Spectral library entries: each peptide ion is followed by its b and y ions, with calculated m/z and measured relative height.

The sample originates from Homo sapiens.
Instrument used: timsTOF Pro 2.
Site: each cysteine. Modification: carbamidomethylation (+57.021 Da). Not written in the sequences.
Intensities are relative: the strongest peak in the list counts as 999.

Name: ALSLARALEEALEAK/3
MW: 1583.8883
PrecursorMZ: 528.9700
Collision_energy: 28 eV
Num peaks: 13
218.1499 424 y(2)
347.1925 311 y(3)
460.2766 82 y(4)
531.3137 190 y(5)
563.3168 166 b(11)^2+
600.8328 740 y(11)^2+
657.3748 264 y(12)^2+
660.3563 198 y(6)
683.4199 248 b(7)
700.8908 999 y(13)^2+
1054.5891 74 b(10)
1129.6212 95 y(10)
1367.7529 61 b(13)

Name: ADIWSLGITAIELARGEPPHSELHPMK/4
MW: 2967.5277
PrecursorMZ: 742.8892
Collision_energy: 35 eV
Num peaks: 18
300.1554 662 b(3)
375.2061 455 y(3)
486.2347 354 b(4)
489.7449 606 y(8)^2+
573.2667 376 b(5)
586.7977 533 y(10)^2+
743.3723 567 b(7)
754.3916 432 y(6)
841.4236 471 y(7)
914.4622 668 y(16)^2+
971.0042 674 y(17)^2+
1006.5228 573 y(18)^2+
1028.5411 600 b(10)
1057.0466 337 y(19)^2+
1075.5353 606 y(9)
1113.5886 999 y(20)^2+
1142.0994 528 y(21)^2+
1198.6414 477 y(22)^2+

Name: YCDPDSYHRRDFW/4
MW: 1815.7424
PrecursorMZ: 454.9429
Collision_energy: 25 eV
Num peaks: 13
324.1013 293 b(2)
390.2010 223 y(5)^2+
439.1282 780 b(3)
458.7305 409 y(6)^2+
536.1810 464 b(4)
540.2621 817 y(7)^2+
583.7781 587 y(8)^2+
623.2936 264 y(4)
641.2916 969 y(9)^2+
651.2079 460 b(5)
689.8180 282 y(10)^2+
738.2399 37 b(6)
747.3315 999 y(11)^2+

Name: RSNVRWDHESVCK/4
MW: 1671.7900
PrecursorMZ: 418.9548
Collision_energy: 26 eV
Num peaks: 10
307.1435 171 y(2)
307.1801 60 b(5)^2+
358.1833 210 b(3)
457.2518 347 b(4)
457.7332 999 b(7)^2+
493.2439 95 y(4)
526.2626 229 b(8)^2+
590.7839 204 b(9)^2+
622.2865 93 y(5)
634.3000 164 b(10)^2+

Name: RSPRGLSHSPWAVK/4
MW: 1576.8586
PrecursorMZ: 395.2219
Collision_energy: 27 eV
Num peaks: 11
244.1404 423 b(2)
344.1949 956 y(6)^2+
377.7196 839 b(7)^2+
446.2490 834 b(8)^2+
489.7650 999 b(9)^2+
497.2943 570 b(4)
503.2976 650 y(4)
538.2914 264 b(10)^2+
600.3504 417 y(5)
666.8496 417 b(12)^2+
891.4908 527 b(8)

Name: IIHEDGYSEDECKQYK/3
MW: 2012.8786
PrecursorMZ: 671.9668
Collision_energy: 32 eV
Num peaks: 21
364.2343 588 b(3)
438.2347 605 y(3)
485.7186 999 y(7)^2+
493.2769 476 b(4)
580.2487 535 b(10)^2+
608.3038 535 b(5)
665.3253 141 b(6)
675.2875 276 y(10)^2+
703.7983 500 y(11)^2+
726.3604 247 y(5)
761.3118 329 y(12)^2+
788.8328 729 b(13)^2+
825.8331 182 y(13)^2+
828.3887 564 b(7)
852.8621 429 b(14)^2+
855.4029 294 y(6)
894.3625 594 y(14)^2+
970.4299 212 y(7)
1044.4633 147 b(9)
1099.4724 159 y(8)
1159.4902 488 b(10)

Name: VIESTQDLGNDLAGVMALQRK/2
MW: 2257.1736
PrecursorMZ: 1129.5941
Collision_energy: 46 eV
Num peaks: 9
544.3566 641 y(4)
773.3676 485 b(7)
902.5240 999 y(8)
1086.6453 462 y(10)
1172.5430 626 b(11)
1201.6721 179 y(11)
1372.7366 75 y(13)
1485.8206 336 y(14)
1512.7540 589 b(15)